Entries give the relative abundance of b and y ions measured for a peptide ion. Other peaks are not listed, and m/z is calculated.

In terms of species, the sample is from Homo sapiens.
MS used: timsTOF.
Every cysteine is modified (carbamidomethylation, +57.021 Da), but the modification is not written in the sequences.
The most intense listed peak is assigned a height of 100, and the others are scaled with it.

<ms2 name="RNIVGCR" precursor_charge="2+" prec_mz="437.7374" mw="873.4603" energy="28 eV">
<m_z>483.304 491.239 540.325 604.324 700.356 718.366</m_z>
<ab>51 61 100 54 44 100</ab>
<ann>"b4" "y4" "b5" "y5" "b6" "y6"</ann>
</ms2>

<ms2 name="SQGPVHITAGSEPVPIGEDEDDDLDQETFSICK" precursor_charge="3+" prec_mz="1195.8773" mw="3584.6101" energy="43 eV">
<m_z>507.260 606.299 654.328 719.383 755.376 1164.564 1211.534 1360.686 1540.186</m_z>
<ab>53 75 44 24 53 55 58 69 100</ab>
<ann>"y4" "b6" "y5" "b7" "y6" "b12" "y21++" "b14" "b29++"</ann>
</ms2>

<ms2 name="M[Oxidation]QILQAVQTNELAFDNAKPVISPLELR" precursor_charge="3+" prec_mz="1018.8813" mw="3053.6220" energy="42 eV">
<m_z>389.185 502.269 512.313 576.361 630.328 668.901 701.365 726.414 800.433 956.531 1013.552 1023.620 1064.076 1128.105 1177.639 1213.158 1214.631 1277.187</m_z>
<ab>33 47 26 46 28 46 69 31 42 34 51 17 34 15 42 100 44 31</ab>
<ann>"b3" "b4" "y9++" "y10++" "b5" "y12++" "b6" "y13++" "b7" "y17++" "y18++" "y9" "y19++" "y20++" "y21++" "y22++" "b22++" "y23++"</ann>
</ms2>

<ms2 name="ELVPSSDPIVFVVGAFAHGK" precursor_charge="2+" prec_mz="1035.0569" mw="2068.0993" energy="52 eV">
<m_z>243.134 341.193 342.202 412.230 613.319 687.357 728.346 786.426 885.494 1032.562 1131.631 1341.768</m_z>
<ab>70 100 99 67 38 29 44 14 59 75 59 31</ab>
<ann>"b2" "y3" "b3" "y4" "b6" "y7" "b7" "y8" "y9" "y10" "y11" "y13"</ann>
</ms2>

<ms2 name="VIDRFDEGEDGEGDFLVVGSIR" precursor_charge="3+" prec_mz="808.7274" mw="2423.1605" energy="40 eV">
<m_z>375.235 432.257 445.777 484.288 503.290 531.325 588.762 617.273 630.393 631.356 681.794 743.477 746.383 767.818 841.352 875.426 890.546 932.447 1005.573 1061.490 1062.594 1176.517 1191.637 1233.538 1362.581 1419.602 1534.629</m_z>
<ab>18 50 37 6 11 41 48 26 100 16 31 27 48 6 19 29 11 12 14 28 20 19 5 17 19 6 15</ab>
<ann>"y3" "y4" "y8++" "b4" "y9++" "y5" "b10++" "b11++" "y6" "b5" "b12++" "y7" "b6" "b14++" "b15++" "b7" "y8" "b8" "y9" "b9" "y10" "b10" "y11" "b11" "b12" "b13" "b14"</ann>
</ms2>

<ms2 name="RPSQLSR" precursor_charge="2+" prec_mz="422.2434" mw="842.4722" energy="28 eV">
<m_z>175.119 341.193 375.235 469.252 503.294 582.336 590.326 669.368 687.378</m_z>
<ab>57 52 32 51 50 16 37 35 100</ab>
<ann>"y1" "b3" "y3" "b4" "y4" "b5" "y5" "b6" "y6"</ann>
</ms2>

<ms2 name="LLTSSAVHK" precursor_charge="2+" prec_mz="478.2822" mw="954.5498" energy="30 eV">
<m_z>284.172 383.240 454.277 541.309 628.341 729.389 842.473</m_z>
<ab>37 38 37 25 53 100 18</ab>
<ann>"y2" "y3" "y4" "y5" "y6" "y7" "y8"</ann>
</ms2>

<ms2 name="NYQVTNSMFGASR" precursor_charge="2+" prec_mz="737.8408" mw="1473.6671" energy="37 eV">
<m_z>278.114 390.210 406.172 505.241 537.278 606.288 668.318 755.350 869.393 970.441 1069.510 1213.531</m_z>
<ab>43 91 93 59 100 60 70 83 77 49 20 54</ab>
<ann>"b2" "y4" "b3" "b4" "y5" "b5" "y6" "y7" "y8" "y9" "y10" "b11"</ann>
</ms2>